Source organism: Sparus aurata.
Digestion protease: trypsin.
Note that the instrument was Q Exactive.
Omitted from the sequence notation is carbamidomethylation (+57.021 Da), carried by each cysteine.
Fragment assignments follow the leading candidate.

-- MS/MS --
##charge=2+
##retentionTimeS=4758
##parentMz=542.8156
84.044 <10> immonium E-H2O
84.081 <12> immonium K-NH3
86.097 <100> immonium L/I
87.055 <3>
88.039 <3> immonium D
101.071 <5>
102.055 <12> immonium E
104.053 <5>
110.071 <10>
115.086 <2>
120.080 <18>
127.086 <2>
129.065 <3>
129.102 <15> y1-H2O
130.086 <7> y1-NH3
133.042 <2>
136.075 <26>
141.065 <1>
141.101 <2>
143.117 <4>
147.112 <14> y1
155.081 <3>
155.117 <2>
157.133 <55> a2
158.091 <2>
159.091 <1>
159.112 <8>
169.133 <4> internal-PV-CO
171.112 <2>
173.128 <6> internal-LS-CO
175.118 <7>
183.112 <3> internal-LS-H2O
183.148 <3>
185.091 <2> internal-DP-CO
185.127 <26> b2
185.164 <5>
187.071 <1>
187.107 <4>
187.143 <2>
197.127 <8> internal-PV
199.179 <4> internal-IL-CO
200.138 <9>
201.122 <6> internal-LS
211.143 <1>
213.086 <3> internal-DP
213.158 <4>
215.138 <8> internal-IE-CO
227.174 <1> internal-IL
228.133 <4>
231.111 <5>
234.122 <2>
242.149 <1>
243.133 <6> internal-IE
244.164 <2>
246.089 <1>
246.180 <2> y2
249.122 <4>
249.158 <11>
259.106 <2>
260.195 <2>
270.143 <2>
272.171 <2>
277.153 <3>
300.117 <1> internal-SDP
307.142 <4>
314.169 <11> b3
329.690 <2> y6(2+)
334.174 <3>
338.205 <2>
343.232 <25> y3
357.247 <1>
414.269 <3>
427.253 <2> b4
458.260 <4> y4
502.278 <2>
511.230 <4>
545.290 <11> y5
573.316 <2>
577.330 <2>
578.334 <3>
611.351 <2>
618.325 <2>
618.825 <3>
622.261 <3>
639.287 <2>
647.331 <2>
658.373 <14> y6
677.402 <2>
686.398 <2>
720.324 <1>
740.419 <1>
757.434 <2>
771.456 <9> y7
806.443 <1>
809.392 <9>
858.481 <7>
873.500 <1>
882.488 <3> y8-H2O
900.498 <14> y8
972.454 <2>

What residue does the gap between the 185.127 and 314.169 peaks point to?
The gap amounts to 129.042; the matching residue is glutamate (E) at residue mass 129.043.

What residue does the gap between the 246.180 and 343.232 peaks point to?
For a gap of 97.052, the match is proline (P), with residue mass 97.053.

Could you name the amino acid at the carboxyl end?
Residue: lysine (K).

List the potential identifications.
AIEILSDPVK - 99%
Another precursor seems to contribute: IYGIQGFCK [z=2] - b2 277.153, y2 307.142, b3 334.174, y4 511.230, y5 639.287, y7 809.392, y8 972.454